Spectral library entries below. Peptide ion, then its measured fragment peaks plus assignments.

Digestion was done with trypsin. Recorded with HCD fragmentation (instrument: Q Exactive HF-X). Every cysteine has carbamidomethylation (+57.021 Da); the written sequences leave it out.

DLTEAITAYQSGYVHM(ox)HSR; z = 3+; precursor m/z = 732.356
[120.083,15%]
[136.077,17%] <immonium Y>
[175.121,14%] <y1>
[199.111,21%]
[201.126,77%] <a2>
[229.121,33%] <b2>
[231.102,15%] <int TE>
[294.185,12%]
[300.951,13%]
[302.138,19%] <int TEA>
[309.186,51%]
[312.159,15%] <b3-18>
[330.171,14%] <b3>
[441.203,12%] <b4-18>
[530.245,15%]
[550.815,19%]
[632.322,100%]
[659.353,17%]
[679.393,16%]
[683.313,14%] <y5>
[690.818,18%] <y11^2+>
[712.407,17%]
[726.335,21%] <y12^2+>
[738.343,14%]
[750.363,13%]
[772.445,15%]
[776.862,52%] <y13^2+>
[790.432,12%]
[833.406,26%] <y14^2+>
[837.421,16%]
[868.918,29%] <y15^2+>
[889.452,13%]
[933.445,17%] <y16^2+>
[942.550,20%]
[952.452,38%]
[1018.487,14%]
[1065.536,21%]
[1066.575,14%]
[1089.503,14%] <y9>
[1166.579,12%]
Confidence: 0.99